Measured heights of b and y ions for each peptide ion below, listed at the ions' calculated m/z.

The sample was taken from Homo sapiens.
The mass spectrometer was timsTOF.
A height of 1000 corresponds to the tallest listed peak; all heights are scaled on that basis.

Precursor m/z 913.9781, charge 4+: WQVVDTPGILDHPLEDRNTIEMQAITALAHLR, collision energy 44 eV
x=315.145 y=1000 b2, x=414.214 y=730 b3, x=425.262 y=420 y3
x=680.420 y=450 y6, x=781.468 y=660 y7, x=883.431 y=580 b8
x=894.552 y=480 y8, x=965.589 y=610 y9, x=977.020 y=500 y17++
x=1093.648 y=620 y10, x=1146.610 y=520 y20++, x=1215.140 y=590 y21++
x=1329.195 y=420 y23++

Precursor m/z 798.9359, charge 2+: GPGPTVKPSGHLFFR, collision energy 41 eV
x=410.203 y=377 b5, x=469.256 y=226 y3, x=509.272 y=522 b6
x=582.340 y=421 y4, x=637.367 y=302 b7, x=719.399 y=340 y5
x=734.420 y=251 b8, x=776.420 y=314 y6, x=863.452 y=63 y7
x=960.505 y=1000 y8, x=1015.532 y=189 b11, x=1088.600 y=434 y9
x=1128.616 y=415 b12, x=1288.716 y=371 y11

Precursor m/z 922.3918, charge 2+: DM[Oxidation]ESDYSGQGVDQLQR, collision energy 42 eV
x=303.178 y=804 y2, x=392.112 y=625 b3, x=416.262 y=1000 y3
x=479.144 y=509 b4, x=544.320 y=804 y4, x=594.171 y=688 b5
x=659.347 y=598 y5, x=757.234 y=482 b6, x=758.416 y=607 y6
x=815.437 y=741 y7, x=844.267 y=777 b7, x=901.288 y=482 b8
x=943.496 y=303 y8, x=1000.517 y=589 y9, x=1029.347 y=589 b9
x=1087.549 y=616 y10, x=1185.436 y=286 b11, x=1250.612 y=794 y11
x=1300.463 y=447 b12, x=1541.606 y=848 b14

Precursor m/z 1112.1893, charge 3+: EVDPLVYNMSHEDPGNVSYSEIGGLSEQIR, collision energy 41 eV
x=229.118 y=175 b2, x=288.203 y=190 y2, x=344.145 y=163 b3
x=416.262 y=218 y3, x=441.198 y=139 b4, x=486.777 y=299 y9++
x=545.304 y=214 y4, x=551.299 y=580 y10++, x=554.282 y=329 b5
x=594.815 y=338 y11++, x=632.336 y=438 y5, x=653.350 y=245 b6
x=676.346 y=429 y12++, x=719.862 y=296 y13++, x=745.420 y=202 y6
x=765.332 y=103 b13++, x=769.396 y=281 y14++, x=802.442 y=429 y7
x=813.859 y=236 b14++, x=816.414 y=181 b7, x=826.418 y=178 y15++
x=859.463 y=1000 y8, x=899.391 y=278 b16++, x=903.455 y=350 y17++
x=930.457 y=69 b8, x=948.925 y=260 b17++, x=960.969 y=118 y18++
x=972.547 y=311 y9, x=992.441 y=378 b18++, x=1061.497 y=69 b9
x=1073.973 y=272 b19++, x=1094.019 y=166 y20++, x=1101.590 y=124 y10
x=1117.489 y=163 b20++, x=1137.535 y=263 y21++, x=1148.529 y=30 b10
x=1182.010 y=169 b21++, x=1188.622 y=121 y11, x=1238.552 y=184 b22++
x=1260.077 y=372 y23++, x=1267.063 y=214 b23++, x=1295.574 y=239 b24++
x=1341.609 y=529 y24++, x=1351.685 y=94 y12, x=1352.116 y=63 b25++
x=1391.143 y=103 y25++, x=1438.717 y=208 y13, x=1460.153 y=199 b27++
x=1496.211 y=296 y27++, x=1529.658 y=160 b13, x=1553.725 y=233 y28++

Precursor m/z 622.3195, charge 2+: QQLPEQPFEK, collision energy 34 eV
x=257.124 y=326 b2, x=276.155 y=744 y2, x=370.208 y=582 b3
x=423.224 y=298 y3, x=467.261 y=377 b4, x=520.277 y=921 y4
x=596.304 y=400 b5, x=648.335 y=498 y5, x=724.362 y=140 b6
x=777.378 y=214 y6, x=874.430 y=1000 y7, x=987.515 y=512 y8
x=1097.526 y=42 b9

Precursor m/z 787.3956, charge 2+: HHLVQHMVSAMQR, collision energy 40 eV
x=275.125 y=862 b2, x=388.209 y=925 b3, x=487.278 y=888 b4
x=592.287 y=500 y5, x=615.336 y=562 b5, x=691.356 y=800 y6
x=752.395 y=862 b6, x=883.436 y=987 b7, x=959.455 y=712 y8
x=982.504 y=1000 b8, x=1087.514 y=238 y9, x=1186.582 y=475 y10
x=1299.666 y=575 y11

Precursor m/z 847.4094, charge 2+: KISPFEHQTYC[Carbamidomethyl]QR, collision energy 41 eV
x=329.218 y=1000 b3, x=463.208 y=562 y3, x=573.340 y=486 b5
x=626.271 y=600 y4, x=727.319 y=609 y5, x=839.441 y=505 b7
x=992.437 y=762 y7, x=1121.479 y=95 y8, x=1268.548 y=362 y9
x=1365.600 y=314 y10

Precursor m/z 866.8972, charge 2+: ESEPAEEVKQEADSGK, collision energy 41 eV
x=514.214 y=742 b5, x=734.332 y=1000 y7, x=871.368 y=430 b8
x=961.495 y=946 y9, x=1127.521 y=871 b10, x=1387.670 y=258 y13

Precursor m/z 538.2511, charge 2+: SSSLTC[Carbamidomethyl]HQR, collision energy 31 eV
x=440.236 y=423 y3, x=600.267 y=1000 y4, x=701.315 y=646 y5
x=773.325 y=200 b7, x=814.399 y=270 y6, x=901.431 y=103 y7